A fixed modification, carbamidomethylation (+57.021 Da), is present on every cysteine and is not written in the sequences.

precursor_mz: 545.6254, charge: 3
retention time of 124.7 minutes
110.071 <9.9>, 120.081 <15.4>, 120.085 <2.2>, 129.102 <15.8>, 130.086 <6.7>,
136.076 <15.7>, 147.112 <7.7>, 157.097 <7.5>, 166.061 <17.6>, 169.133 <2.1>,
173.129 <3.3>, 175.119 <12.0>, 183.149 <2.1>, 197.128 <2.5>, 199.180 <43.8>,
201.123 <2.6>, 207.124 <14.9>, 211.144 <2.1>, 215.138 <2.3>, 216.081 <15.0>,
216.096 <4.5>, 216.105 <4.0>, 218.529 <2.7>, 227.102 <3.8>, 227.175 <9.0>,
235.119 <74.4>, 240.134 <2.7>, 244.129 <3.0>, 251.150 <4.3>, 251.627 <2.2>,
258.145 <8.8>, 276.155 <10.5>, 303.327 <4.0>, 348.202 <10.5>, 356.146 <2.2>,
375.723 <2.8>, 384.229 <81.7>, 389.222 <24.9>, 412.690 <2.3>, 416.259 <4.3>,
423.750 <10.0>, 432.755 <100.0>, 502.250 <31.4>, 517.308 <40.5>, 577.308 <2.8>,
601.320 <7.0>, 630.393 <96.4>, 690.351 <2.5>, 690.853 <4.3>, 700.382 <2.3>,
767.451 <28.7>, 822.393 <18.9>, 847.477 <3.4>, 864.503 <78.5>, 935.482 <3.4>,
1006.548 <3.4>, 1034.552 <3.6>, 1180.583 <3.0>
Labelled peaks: 147.11 y1, 276.16 y2, 502.25 y4, 251.63 y4(2+), 601.32 y5, 700.38 y6, 690.35 y13(2+), 157.10 b2, 822.39 b9, 935.48 b10, 1034.55 b11, 130.09 y1-NH3, 258.15 y2-H2O, 129.10 a2, 1006.55 a11
Leading candidate: VGVSISAADIVVPEEK + a sodium ion in place of a proton (+21.982 Da) (site open) (low)
Precursor neutral mass: 1633.854 Da

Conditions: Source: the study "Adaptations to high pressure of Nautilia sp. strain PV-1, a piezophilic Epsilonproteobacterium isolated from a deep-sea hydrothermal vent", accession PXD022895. Species sampled: Nautilia sp. PV-1. Recorded for this sample: strain: PV-1; material: cells; genome: NZ_CP026530. The sample was digested using trypsin. Spectrometer: Q Exactive HF.